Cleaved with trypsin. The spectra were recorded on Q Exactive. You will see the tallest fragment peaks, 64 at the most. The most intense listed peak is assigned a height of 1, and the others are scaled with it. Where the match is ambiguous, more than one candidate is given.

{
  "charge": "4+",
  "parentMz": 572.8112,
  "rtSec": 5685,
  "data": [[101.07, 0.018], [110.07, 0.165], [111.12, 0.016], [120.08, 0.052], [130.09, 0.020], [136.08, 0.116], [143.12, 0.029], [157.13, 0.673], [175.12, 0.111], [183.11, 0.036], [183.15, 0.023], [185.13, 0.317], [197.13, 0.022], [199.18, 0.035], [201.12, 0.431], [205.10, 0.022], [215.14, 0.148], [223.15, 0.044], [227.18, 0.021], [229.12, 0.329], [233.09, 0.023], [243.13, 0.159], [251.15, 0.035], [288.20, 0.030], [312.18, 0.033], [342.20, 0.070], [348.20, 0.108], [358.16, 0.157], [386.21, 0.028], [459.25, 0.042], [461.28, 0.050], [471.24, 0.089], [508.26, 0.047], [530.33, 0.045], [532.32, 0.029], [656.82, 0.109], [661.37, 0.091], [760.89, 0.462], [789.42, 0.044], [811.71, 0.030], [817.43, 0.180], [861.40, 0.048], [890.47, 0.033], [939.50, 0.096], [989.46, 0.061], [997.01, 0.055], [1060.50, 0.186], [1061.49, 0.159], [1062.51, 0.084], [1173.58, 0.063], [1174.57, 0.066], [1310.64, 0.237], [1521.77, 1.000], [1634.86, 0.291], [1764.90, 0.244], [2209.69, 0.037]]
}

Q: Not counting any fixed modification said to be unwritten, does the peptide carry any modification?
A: Affirmative: carbamidomethylation on C15.

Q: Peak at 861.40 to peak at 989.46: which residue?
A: It works out to 128.06, which fits glutamine (Q) (residue mass 128.06).

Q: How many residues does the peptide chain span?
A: 19 residues.

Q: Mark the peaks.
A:
y1 +R	175.12
y2 +H	312.18
y3 +F	459.25
y6 +EC[+57.0215]L	861.40
y7 +Q	989.46
y8 +A	1060.50
y9 +I	1173.58
y10 +H	1310.64
y12 2+ +PL	760.89
y13 2+ +I	817.43
b2 +AL	185.13
a2	157.13
int(LLD)	342.20
int(PLH)	348.20
int(DLE)	358.16
int(IPLH)	461.28
int(LDLE)	471.24
int(PLHIA)	532.32
Q immonium	101.07
H immonium	110.07
F immonium	120.08
y9 isotope	1174.57

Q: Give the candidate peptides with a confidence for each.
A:
- ALLDLEIPLHIAQEC[+57.0215]LFHR, probability 99%

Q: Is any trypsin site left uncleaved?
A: No missed sites.

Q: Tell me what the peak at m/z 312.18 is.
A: The ion y2 gives the peak at m/z 312.18; it corresponds to the last 2 residues (HR), charge 1+.

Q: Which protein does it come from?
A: Uncharacterized protein, isoform B (Dmel\CG17450, Q8IRZ1), residues 297 to 315; the same sequence is also encoded elsewhere (other genes: 1).